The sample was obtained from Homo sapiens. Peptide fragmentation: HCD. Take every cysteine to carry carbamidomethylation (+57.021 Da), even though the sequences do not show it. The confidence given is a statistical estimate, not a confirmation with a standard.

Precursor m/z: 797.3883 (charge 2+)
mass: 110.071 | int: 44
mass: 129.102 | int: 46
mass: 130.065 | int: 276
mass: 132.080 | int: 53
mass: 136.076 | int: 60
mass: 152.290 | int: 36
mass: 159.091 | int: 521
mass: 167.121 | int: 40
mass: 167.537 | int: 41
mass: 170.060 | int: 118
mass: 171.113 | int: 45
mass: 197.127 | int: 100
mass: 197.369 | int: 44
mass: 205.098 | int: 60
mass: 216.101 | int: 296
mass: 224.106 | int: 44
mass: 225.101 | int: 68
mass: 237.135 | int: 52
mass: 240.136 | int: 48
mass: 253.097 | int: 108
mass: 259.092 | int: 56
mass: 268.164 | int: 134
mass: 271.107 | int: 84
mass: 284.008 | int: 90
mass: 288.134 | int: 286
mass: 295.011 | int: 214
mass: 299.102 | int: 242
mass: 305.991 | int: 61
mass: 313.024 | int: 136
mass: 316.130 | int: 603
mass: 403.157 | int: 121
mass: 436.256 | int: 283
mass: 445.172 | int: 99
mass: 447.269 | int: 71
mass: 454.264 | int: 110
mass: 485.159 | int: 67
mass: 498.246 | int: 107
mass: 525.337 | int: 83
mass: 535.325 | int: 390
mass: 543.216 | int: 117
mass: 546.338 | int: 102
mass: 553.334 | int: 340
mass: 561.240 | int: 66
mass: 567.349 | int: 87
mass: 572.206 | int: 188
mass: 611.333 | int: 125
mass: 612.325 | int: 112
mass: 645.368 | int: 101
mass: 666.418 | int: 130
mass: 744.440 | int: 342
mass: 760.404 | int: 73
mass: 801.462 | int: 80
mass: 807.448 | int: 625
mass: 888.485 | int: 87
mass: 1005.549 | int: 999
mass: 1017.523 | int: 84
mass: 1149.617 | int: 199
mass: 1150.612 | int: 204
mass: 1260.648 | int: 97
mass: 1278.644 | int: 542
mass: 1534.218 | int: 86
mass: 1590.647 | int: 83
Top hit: WEEGSPTPVLHVGW [very strong]
Elemental formula: C75H104N18O21
Explained intensity: 49%
Bonds covered: 7 of 13
Protein: Menin (MEN1, O00255)
Order taken from the database: W1-E2, G4-S5, P6-T7, P8-V9, H11-G13
Identified fragments:
mass: 110.071 | int: 44 | annotation: immonium H
mass: 129.102 | int: 46 | annotation: ?
mass: 130.065 | int: 276 | annotation: ?
mass: 132.080 | int: 53 | annotation: ?
mass: 136.076 | int: 60 | annotation: ?
mass: 152.290 | int: 36 | annotation: ?
mass: 159.091 | int: 521 | annotation: immonium W
mass: 167.121 | int: 40 | annotation: ?
mass: 167.537 | int: 41 | annotation: ?
mass: 170.060 | int: 118 | annotation: ?
mass: 171.113 | int: 45 | annotation: ?
mass: 197.127 | int: 100 | annotation: int. PV
mass: 197.369 | int: 44 | annotation: ?
mass: 205.098 | int: 60 | annotation: y1
mass: 216.101 | int: 296 | annotation: ?
mass: 224.106 | int: 44 | annotation: ?
mass: 225.101 | int: 68 | annotation: ?
mass: 237.135 | int: 52 | annotation: int. HV
mass: 240.136 | int: 48 | annotation: ?
mass: 253.097 | int: 108 | annotation: ?
mass: 259.092 | int: 56 | annotation: int. EE
mass: 268.164 | int: 134 | annotation: ?
mass: 271.107 | int: 84 | annotation: ?
mass: 284.008 | int: 90 | annotation: ?
mass: 288.134 | int: 286 | annotation: a2
mass: 295.011 | int: 214 | annotation: ?
mass: 299.102 | int: 242 | annotation: ?
mass: 305.991 | int: 61 | annotation: ?
mass: 313.024 | int: 136 | annotation: ?
mass: 316.130 | int: 603 | annotation: b2
mass: 403.157 | int: 121 | annotation: ?
mass: 436.256 | int: 283 | annotation: ?
mass: 445.172 | int: 99 | annotation: b3
mass: 447.269 | int: 71 | annotation: int. PVLH
mass: 454.264 | int: 110 | annotation: ?
mass: 485.159 | int: 67 | annotation: ?
mass: 498.246 | int: 107 | annotation: y4
mass: 525.337 | int: 83 | annotation: ?
mass: 535.325 | int: 390 | annotation: ?
mass: 543.216 | int: 117 | annotation: ?
mass: 546.338 | int: 102 | annotation: int. PVLHV
mass: 553.334 | int: 340 | annotation: ?
mass: 561.240 | int: 66 | annotation: ?
mass: 567.349 | int: 87 | annotation: ?
mass: 572.206 | int: 188 | annotation: ?
mass: 611.333 | int: 125 | annotation: y5
mass: 612.325 | int: 112 | annotation: ?
mass: 645.368 | int: 101 | annotation: int. PTPVLH
mass: 666.418 | int: 130 | annotation: ?
mass: 744.440 | int: 342 | annotation: ?
mass: 760.404 | int: 73 | annotation: ?
mass: 801.462 | int: 80 | annotation: ?
mass: 807.448 | int: 625 | annotation: y7
mass: 888.485 | int: 87 | annotation: ?
mass: 1005.549 | int: 999 | annotation: y9
mass: 1017.523 | int: 84 | annotation: ?
mass: 1149.617 | int: 199 | annotation: y11
mass: 1150.612 | int: 204 | annotation: y11 isotope
mass: 1260.648 | int: 97 | annotation: y12-H2O
mass: 1278.644 | int: 542 | annotation: y12
mass: 1534.218 | int: 86 | annotation: ?
mass: 1590.647 | int: 83 | annotation: ?